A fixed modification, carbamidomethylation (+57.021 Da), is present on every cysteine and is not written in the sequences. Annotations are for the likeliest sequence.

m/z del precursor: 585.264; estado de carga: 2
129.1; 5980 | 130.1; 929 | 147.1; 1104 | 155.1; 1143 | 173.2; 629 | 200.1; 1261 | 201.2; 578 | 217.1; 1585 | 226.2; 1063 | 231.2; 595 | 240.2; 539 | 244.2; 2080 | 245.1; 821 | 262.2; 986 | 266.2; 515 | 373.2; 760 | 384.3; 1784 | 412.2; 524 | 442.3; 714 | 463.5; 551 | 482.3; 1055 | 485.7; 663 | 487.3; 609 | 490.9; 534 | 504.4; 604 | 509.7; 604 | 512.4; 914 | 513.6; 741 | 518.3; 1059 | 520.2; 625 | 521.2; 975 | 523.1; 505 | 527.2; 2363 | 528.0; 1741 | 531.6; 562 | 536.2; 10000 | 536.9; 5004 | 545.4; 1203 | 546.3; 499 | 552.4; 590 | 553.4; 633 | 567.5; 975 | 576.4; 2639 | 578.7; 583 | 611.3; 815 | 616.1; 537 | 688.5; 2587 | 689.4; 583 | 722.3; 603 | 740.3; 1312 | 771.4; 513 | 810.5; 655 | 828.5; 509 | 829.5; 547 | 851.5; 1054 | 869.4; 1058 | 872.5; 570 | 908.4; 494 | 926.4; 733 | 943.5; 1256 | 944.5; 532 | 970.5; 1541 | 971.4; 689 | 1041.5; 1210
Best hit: unknown

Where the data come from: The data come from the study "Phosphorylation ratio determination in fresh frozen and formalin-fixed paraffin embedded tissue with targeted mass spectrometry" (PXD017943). Organism of origin: Homo sapiens. Sample conditions: material: fresh frozen brain tissue; clinical group: normal brain. Measured on Orbitrap Fusion Lumos. Low-resolution MS/MS; allow 0.5 m/z on fragment masses.